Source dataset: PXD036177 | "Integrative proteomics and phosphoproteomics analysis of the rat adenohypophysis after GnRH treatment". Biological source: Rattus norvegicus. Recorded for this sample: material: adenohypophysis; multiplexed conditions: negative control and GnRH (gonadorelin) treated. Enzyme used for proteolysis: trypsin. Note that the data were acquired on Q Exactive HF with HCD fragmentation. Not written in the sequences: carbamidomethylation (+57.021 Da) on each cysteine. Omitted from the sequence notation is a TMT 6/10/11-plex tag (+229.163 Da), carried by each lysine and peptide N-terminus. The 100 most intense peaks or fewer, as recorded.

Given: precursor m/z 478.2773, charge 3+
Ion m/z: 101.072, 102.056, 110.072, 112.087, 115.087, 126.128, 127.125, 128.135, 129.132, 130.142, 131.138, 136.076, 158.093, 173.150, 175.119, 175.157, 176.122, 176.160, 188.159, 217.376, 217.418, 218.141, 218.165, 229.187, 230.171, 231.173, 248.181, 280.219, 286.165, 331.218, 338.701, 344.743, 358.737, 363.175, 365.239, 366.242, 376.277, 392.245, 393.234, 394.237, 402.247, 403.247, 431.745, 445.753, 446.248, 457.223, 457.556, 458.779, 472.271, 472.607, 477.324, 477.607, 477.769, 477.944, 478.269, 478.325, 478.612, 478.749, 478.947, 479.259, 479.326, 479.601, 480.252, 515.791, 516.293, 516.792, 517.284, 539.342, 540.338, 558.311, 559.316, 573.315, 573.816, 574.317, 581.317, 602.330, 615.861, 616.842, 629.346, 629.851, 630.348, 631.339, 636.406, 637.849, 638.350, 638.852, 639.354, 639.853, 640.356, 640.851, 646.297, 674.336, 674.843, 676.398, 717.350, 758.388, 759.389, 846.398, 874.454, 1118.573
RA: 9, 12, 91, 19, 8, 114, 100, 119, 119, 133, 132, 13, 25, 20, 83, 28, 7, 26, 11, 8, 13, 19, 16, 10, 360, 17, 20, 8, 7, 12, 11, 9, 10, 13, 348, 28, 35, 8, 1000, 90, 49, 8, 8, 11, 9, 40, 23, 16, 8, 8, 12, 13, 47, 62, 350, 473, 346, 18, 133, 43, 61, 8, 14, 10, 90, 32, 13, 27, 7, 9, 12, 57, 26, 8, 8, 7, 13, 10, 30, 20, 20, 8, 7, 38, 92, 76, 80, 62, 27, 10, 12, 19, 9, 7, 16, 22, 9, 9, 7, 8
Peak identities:
y1	175.119
y3	402.247
y6	717.350
y7	846.398
b2 2+	358.737
b4 2+	458.779
b5 2+	516.293
b6 2+	573.315
y1-NH3	158.093
precursor-H2O 3+	472.271
immonium E	102.056
immonium R-NH3	112.087
tag ion	230.171
reporter	126.128
reporter	127.125
reporter	128.135
reporter	129.132
reporter	130.142
reporter	131.138
y1 13C	176.122
tag ion 13C	231.173
y3 13C	403.247
precursor-H2O 3+ 13C	472.607
b5 2+ 13C	516.792
b6 2+ 13C	573.816
b6 2+ 13C2	574.317
Shortlist:
1) KEAEDNLR	weak, 45%
2) KEAEDNIR	weak, 45%
The sequence fits with Ile and with Leu.